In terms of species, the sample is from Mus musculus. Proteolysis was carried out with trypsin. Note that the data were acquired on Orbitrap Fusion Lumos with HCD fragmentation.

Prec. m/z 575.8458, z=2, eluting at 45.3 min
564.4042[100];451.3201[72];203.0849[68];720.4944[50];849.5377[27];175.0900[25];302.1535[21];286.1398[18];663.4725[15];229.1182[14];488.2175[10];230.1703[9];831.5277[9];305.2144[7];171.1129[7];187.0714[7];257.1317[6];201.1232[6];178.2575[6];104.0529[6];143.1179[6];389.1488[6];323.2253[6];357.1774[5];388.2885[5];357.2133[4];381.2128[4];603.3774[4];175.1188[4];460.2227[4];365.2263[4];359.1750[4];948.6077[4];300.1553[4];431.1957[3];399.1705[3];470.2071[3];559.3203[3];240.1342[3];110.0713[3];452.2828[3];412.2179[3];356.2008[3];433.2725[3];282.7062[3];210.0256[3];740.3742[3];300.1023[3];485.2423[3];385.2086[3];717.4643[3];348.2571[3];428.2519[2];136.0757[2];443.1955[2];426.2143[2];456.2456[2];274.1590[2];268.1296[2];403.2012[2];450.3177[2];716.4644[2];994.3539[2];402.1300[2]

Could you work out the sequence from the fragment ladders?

The precursor's neutral mass is 1149.677 Da, given m/z 575.8458 and charge 2+.

We read the y series from the C-terminus, starting from water plus a proton (19.018):
y1 451.3201: +432.3023 = K(+304.21)
y2 564.4042: +113.0841 = L/I
y3 663.4725: +99.0683 = V
y4 720.4944: +57.0219 = G
y5 849.5377: +129.0433 = E
y6 948.6077: +99.0700 = V
Subtract the last y ion from the whole peptide (MH+): 202.08 = a gap consistent with A + M, or D + S, or T + T

The b ladder begins at 1.007 (a proton) and is read from the N-terminus:
b2 203.0849: +202.0776 = a gap consistent with A + M, or D + S, or T + T
b3 302.1535: +99.0686 = V
b4 431.1957: +129.0422 = E
b5 488.2175: +57.0218 = G
Gap between the last b ion and the whole peptide (MH+, less water): 644.46 = a gap (residues unknown)

Reading, N- to C-terminus: (202.0776 Da)VEGVLK(tmtpro) (unresolved stretches are given as masses). Each L may be isoleucine.

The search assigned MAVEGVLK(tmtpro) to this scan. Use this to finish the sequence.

MA weighs 202.078, for the gap of 202.0776.
Total: 1149.675 Da calculated, 1149.677 Da from the precursor.

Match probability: 99%
Labelled peaks:
564.4042,y2
451.3201,y1
203.0849,b2
720.4944,y4
849.5377,y5
175.0900,a2
302.1535,b3
286.1398,VEG internal
663.4725,y3
229.1182,VE internal
488.2175,b5
831.5277,y5-H2O
305.2144,whole tag
171.1129,AV internal
187.0714,EG internal
201.1232,VE-CO internal
104.0529,imm M
143.1179,AV-CO internal
357.1774,AVEG internal
460.2227,a5
948.6077,y6
300.1553,AVE internal
431.1957,b4
470.2071,b5-H2O
385.2086,VEGV internal
274.1590,a3
268.1296,VEG-H2O internal
403.2012,a4